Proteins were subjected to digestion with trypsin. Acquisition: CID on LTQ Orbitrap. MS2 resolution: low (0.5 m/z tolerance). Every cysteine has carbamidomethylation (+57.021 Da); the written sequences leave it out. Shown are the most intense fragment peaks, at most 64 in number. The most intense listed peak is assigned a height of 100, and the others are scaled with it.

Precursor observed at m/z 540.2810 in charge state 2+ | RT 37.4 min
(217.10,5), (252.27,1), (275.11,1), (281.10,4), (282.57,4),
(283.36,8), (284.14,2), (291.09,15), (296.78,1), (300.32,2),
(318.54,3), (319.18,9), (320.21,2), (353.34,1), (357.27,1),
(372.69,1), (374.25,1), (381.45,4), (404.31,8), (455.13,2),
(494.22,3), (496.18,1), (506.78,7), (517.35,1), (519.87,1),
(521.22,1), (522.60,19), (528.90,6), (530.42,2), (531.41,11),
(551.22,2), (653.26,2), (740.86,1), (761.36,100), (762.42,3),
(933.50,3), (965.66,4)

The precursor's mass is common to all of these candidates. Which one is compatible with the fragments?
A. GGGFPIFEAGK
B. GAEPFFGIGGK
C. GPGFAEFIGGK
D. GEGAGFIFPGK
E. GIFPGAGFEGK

Choice A, GGGFPIFEAGK.

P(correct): 99%
Assignments: 761.36: y7, 291.09: a4, 531.41: precursor-H2O(2+), 319.18: b4, 404.31: y4, 381.45: y7(2+), 965.66: y9, 933.50: b10, 762.42: y7+i, 551.22: y5